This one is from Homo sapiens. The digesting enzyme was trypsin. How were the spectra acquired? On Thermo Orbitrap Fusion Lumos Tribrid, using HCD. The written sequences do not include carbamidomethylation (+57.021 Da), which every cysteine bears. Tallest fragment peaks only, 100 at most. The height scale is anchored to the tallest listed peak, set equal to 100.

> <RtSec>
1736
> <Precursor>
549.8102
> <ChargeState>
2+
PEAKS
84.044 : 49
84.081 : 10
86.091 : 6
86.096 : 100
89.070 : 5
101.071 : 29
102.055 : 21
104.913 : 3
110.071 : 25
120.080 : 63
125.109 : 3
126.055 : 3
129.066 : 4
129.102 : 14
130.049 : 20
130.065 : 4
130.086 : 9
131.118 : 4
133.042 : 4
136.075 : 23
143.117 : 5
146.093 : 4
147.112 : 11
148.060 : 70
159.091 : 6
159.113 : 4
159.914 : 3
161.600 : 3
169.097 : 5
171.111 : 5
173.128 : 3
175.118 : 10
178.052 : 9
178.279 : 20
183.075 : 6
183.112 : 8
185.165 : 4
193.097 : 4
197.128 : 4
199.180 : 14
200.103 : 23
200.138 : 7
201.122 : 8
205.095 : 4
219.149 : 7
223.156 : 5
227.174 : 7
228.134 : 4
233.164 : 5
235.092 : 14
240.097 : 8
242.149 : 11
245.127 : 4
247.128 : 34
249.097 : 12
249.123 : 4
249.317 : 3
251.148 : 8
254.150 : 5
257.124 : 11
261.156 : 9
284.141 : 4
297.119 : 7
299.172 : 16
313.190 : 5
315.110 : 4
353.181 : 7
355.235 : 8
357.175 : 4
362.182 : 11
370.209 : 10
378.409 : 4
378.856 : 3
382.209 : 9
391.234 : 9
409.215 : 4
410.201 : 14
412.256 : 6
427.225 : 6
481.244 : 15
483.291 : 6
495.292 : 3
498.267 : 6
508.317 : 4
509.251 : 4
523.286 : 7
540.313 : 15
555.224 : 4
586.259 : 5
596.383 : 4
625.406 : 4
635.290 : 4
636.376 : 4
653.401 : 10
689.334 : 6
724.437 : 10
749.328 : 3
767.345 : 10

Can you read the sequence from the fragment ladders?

From precursor m/z 549.8102 and charge 2+, the neutral mass comes to 1097.606 Da.

b ions: N-terminus first, starting mass one proton (1.007):
b2 227.174: +226.167 = tentatively L/I + L/I
b3 355.235: +128.061 = Q
b4 483.291: +128.056 = Q
b5 540.313: +57.022 = G
b6 653.401: +113.088 = L/I
b7 724.437: +71.036 = A
Remainder from the last b ion to MH+ minus water: 356.17 = an unassigned stretch

These steps get as far as <gap 226.167>QQGLA<gap 356.17>, leaving the gaps open. L stands for leucine or isoleucine, which have the same mass.

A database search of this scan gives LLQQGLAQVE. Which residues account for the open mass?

226.167: LL, 226.168 by calculation
356.17: QVE, 356.170 by calculation
Whole peptide: calculated 1097.608 Da, measured 1097.606.

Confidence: 99%
Peak assignments: [(148.060, "y1"), (247.128, "y2"), (227.174, "b2"), (355.235, "b3"), (483.291, "b4"), (540.313, "b5"), (653.401, "b6"), (724.437, "b7"), (130.049, "y1-H2O"), (357.175, "y3-H2O"), (523.286, "b5-NH3"), (636.376, "b6-NH3"), (199.180, "a2"), (625.406, "a6"), (242.149, "internal-GLA"), (299.172, "internal-QGL"), (370.209, "internal-LQQ"), (412.256, "internal-LAQV"), (84.044, "immonium E-H2O"), (86.096, "immonium L/I"), (101.071, "immonium Q"), (102.055, "immonium E")]